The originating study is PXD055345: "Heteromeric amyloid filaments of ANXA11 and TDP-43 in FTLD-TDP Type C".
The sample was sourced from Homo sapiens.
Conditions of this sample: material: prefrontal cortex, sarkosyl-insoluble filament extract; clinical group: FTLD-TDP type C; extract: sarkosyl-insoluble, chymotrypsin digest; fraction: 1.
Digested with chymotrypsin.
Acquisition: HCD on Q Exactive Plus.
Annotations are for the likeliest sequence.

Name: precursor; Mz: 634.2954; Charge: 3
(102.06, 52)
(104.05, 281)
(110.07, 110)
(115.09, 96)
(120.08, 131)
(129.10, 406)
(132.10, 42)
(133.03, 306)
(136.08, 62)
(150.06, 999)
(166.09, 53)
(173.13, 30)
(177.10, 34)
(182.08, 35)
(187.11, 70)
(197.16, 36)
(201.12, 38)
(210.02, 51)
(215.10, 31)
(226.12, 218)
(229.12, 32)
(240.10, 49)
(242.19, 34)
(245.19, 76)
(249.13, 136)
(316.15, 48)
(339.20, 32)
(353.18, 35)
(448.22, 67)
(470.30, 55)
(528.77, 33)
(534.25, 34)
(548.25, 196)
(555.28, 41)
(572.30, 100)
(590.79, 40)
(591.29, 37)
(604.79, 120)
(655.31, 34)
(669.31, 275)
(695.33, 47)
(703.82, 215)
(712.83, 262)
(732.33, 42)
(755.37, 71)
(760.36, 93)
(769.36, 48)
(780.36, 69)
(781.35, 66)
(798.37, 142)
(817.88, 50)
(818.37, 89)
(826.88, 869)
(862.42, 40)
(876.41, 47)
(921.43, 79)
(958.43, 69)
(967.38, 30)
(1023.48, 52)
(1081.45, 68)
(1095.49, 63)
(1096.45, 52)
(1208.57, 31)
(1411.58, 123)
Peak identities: {"150.06": "y1 +M", "249.13": "y2 +V", "242.19": "b2 +KI", "572.30": "b5 +TND", "732.33": "b6 +C[Carbamidomethyl]", "958.43": "b8 +PE", "1095.49": "b9 +H", "548.25": "b9 2+", "1208.57": "b10 +L", "604.79": "b10 2+", "669.31": "b11 2+ +E", "712.83": "b12 2+ +S", "769.36": "b13 2+ +I", "826.88": "b14 2+ +D", "876.41": "b15 2+ +V", "703.82": "b12-H2O 2+", "760.36": "b13-H2O 2+", "817.88": "b14-H2O 2+", "818.37": "b14-NH3 2+", "173.13": "SI-CO internal", "187.11": "DV-CO internal", "201.12": "SI internal", "215.10": "DV internal", "229.12": "ID internal", "316.15": "SID internal", "102.06": "imm. E", "104.05": "imm. M", "110.07": "imm. H"}
Candidate peptides:
1. KITNDC[Carbamidomethyl]PEHLESIDVM: 99%
Mods: carbamidomethylation on C6
Elemental formula: C79H129N21O29S2
Share of listed intensity explained: 61%
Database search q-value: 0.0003
Source protein: Lysophospholipase-like protein 1 (LYPLAL1, Q5VWZ2)
Position in protein: 82-97
Order not shown by the fragments: K1-I2, T3-D5, P7-E8